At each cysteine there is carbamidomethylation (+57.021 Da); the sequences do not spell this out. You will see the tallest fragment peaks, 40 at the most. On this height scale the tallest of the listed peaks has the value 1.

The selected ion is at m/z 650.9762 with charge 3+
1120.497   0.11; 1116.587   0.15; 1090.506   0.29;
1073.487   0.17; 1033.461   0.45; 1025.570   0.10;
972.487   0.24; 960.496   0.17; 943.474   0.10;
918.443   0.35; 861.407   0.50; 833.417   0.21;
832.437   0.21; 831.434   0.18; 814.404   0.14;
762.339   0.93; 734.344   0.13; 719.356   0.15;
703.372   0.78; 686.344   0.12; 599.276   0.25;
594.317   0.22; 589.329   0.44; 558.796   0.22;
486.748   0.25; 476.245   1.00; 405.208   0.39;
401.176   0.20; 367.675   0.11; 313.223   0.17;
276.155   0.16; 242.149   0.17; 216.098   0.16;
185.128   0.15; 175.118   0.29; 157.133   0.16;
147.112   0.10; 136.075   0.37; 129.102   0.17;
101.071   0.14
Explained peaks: 476.245 is y4+, 762.339 is b6+, 703.372 is y6+, 861.407 is b7+, 1033.461 is b9+, 589.329 is y5+, 405.208 is y3+, 136.075 is immonium Y, 1090.506 is y10+, 175.118 is y1+, 599.276 is b5+, 833.417 is a7+, 401.176 is b3+, 831.434 is y7+, 1073.487 is y10-NH3+, 216.098 is internal SQ, 157.133 is internal LA-CO, 185.128 is internal LA, 814.404 is y7-NH3+, 101.071 is immonium Q, 734.344 is a6+, 686.344 is y6-NH3+, 1120.497 is b10+
Sequences that fit:
* DERPTYVGDSQNLATER - very strong, 99%
Modified residues: none | Error: -0.6 ppm | Bond coverage: 11 of 16 | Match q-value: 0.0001 | Residues the ladder does not order: D1-R3, P4-T5, G8-D9, T15-E16

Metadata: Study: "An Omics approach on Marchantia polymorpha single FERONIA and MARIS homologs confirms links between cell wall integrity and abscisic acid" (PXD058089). Sample: Marchantia polymorpha. Experimental condition: run type: fraction series; material: thallus with rhizoids; pooled conditions: Tak-1, Tak-2, Mpfer-1, Mpmri-1; extract: strong cation exchange fractionation; fraction: SCX fraction 6. The proteins had been digested by trypsin. The mass spectrometer used was Q Exactive Plus, with HCD as the fragmentation method.